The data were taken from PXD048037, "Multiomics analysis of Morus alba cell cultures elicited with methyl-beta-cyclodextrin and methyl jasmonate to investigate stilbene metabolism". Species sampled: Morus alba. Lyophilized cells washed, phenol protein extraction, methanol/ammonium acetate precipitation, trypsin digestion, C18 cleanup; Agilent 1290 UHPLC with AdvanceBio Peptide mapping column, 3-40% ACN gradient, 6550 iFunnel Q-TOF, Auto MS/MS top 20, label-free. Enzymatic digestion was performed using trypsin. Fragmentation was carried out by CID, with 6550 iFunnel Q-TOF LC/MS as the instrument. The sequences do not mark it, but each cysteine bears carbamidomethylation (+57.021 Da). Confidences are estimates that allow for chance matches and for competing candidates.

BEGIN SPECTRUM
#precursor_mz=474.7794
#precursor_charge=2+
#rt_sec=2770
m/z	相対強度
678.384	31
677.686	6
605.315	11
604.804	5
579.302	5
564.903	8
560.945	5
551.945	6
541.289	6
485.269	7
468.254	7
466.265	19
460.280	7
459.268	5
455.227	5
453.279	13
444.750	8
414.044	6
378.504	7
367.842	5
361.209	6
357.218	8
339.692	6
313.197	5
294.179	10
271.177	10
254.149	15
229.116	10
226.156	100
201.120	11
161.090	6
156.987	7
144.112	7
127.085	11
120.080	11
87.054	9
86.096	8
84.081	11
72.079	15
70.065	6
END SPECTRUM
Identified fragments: nothing assigned
Potential peptides: not identified
Observed mass: 947.544 Da